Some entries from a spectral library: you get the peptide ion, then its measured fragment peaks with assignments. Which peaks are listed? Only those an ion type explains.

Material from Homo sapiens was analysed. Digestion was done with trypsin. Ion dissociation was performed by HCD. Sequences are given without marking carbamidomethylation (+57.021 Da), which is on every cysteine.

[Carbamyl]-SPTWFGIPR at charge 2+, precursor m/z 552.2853
86.0970 48 Imm-L/I
103.0506 3 a1
120.0808 18 Imm-F
131.0454 2 b1
159.0918 25 Imm-W
171.1128 26 int. GI
175.1198 9 y1
181.0975 6 int. PT-H2O
199.1079 32 int. PT
210.0877 6 b2-H2O
228.0974 2 b2
255.1445 10 y2-NH3
260.1385 7 int. TW-CO
270.1236 6 int. TW-H2O
272.1717 47 y2
288.1330 6 int. TW
311.1345 16 b3-H2O
329.1470 8 b3
367.1754 13 int. PTW-H2O
379.7032 7 y6-NH3++
385.1857 7 int. PTW
385.2549 6 y3
388.2186 2 y6++
429.7336 13 y7-H2O++
442.2769 67 y4
478.2628 9 y8-H2O++
487.2667 46 y8++
497.2096 8 b4-H2O
504.2604 5 int. WFGI
532.2539 3 int. PTWF
589.3460 100 y5
775.4237 68 y6
876.4715 36 y7
973.5147 2 y8
974.5243 2 y8 iso1
Assignment confidence: 0.99

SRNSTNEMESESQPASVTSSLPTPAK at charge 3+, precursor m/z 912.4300
101.0711 8 Imm-Q
102.0552 13 Imm-E
104.0529 7 Imm-M
141.1019 15 int. PA-CO
147.1124 8 y1
169.0966 16 int. PA
189.0865 6 int. ST
199.0707 14 int. ES-H2O
216.0972 15 int. TN
217.0814 20 int. ES
238.1180 14 int. PAS-H2O
256.1282 16 int. PAS
261.0896 8 int. EM
286.1023 6 int. SES-H2O
304.1126 7 int. SES
315.2015 41 y3
355.1958 5 int. PASV
432.1709 5 int. STNE
445.2131 6 b4
495.2914 14 y5-H2O
513.3016 50 y5
525.2179 8 b9++
546.2598 6 b5
568.7324 6 b10++
619.3416 8 y13-H2O++
624.2498 5 b11-H2O++
626.3844 9 y6
628.3463 18 y13++
660.3053 10 b6
667.7667 6 b12-H2O++
676.7750 6 b12++
683.3682 9 y14-H2O++
713.4196 14 y7
789.3459 39 b7
800.4488 21 y8
884.4745 5 y9-NH3
901.4969 57 y9
920.3868 30 b8
1000.5638 18 y10
1021.4326 6 a9
1049.4287 48 b9
1087.5957 36 y11
1118.4523 7 b10-H2O
1136.4606 13 b10
1158.6293 13 y12
1237.6731 6 y13-H2O
1255.6851 100 y13
1265.5040 22 b11
1334.5304 9 b12-H2O
1352.5288 8 b12
1452.5920 11 a13
1480.5944 38 b13
Assignment confidence: 0.99